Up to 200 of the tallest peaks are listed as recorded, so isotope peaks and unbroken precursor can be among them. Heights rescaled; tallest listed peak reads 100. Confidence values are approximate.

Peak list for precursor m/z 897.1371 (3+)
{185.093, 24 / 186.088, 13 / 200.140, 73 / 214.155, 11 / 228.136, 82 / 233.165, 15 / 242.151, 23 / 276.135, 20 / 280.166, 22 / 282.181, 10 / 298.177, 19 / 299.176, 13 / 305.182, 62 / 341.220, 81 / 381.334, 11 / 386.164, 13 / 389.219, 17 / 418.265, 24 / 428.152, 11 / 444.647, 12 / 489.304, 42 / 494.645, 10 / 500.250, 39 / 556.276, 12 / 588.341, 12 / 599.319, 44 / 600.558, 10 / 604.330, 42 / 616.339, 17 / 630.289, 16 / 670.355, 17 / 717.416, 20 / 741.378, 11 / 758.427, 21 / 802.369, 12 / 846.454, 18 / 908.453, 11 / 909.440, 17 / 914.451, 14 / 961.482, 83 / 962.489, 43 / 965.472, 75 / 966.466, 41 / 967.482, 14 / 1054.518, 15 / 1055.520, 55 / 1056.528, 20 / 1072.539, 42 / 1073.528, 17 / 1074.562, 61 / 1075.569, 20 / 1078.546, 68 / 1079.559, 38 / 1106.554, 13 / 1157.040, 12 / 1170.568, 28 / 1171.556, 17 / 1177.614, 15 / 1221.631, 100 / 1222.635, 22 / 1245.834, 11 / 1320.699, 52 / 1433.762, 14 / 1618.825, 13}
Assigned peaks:
- 305.182: y3
- 418.265: y4
- 489.304: y5
- 604.330: y6
- 717.416: y7
- 846.454: y8
- 961.482: y9
- 1074.562: y10
- 1221.631: y11
- 1320.699: y12
- 1433.762: y13
- 242.151: b2
- 389.219: b3
- 616.339: b5
- 758.427: b7
- 1072.539: b10
- 1078.546: y21-17(2+)
- 500.250: b4-17
- 599.319: b5-17
- 670.355: b6-17
- 741.378: b7-17
- 1054.518: b10-18
- 1055.520: b10-17
- 214.155: a2
- 185.093: internal-PS
- 186.088: internal-NA
- 200.140: internal-QV-28
- 228.136: internal-QV
- 276.135: internal-FQ
- 280.166: internal-PSI-18
- 298.177: internal-PSI
- 386.164: internal-AAEN
- 962.489: y9+i
- 1056.528: b10-17+i
- 1075.569: y10+i
- 1222.635: y11+i
Candidate: QLFQVAAENAPSIVFIDEIDAIGTK
Conf.: 0.90
Elemental formula: C122H193N29O39; Calculated monoisotopic mass: 2688.4010 Da; Cleavages seen: 16 of 24; Organism: Sordaria macrospora; Observed mass: 2688.389 Da; Order not fixed by the main ion series: Q1-L2, Q4-V5, E8-A10, P11-S12, G23-K25

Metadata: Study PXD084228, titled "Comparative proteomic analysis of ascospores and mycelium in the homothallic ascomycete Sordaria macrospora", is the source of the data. Sample source (organism): Sordaria macrospora. The sample: genotype: wild type; medium: SWG medium. The protease used was trypsin. The mass spectrometer used was Q Exactive HF, with HCD as the fragmentation method.